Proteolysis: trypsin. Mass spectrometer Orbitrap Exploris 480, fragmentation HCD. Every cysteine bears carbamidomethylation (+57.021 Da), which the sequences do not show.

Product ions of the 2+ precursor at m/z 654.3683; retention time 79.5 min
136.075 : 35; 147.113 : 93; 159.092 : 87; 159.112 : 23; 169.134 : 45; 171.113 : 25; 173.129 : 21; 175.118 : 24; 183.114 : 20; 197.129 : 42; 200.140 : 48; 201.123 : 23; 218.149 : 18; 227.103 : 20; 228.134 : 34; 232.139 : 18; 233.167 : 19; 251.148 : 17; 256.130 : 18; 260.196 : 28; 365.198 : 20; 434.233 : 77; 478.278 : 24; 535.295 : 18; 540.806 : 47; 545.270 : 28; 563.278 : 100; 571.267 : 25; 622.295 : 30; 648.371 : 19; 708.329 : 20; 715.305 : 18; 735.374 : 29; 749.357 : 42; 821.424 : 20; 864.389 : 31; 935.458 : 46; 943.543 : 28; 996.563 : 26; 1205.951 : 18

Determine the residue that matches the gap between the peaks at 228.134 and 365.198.
The peaks are 137.064 apart, matching histidine (H) with residue mass 137.059.

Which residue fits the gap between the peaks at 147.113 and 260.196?
Gap 113.083: leucine or isoleucine (L/I), residue mass 113.084.

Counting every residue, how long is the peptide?
The peptide is 12 residues long.

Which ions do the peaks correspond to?
- y1, 147.11
- y2, 260.20
- y9, 943.54
- y10++, 540.81
- b2, 228.13
- b3, 365.20
- b6, 622.30
- b7, 735.37
- b9, 935.46
- a2, 200.14

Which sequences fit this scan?
NLHDAAIAEILK - 0.99

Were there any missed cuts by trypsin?
The peptide contains none.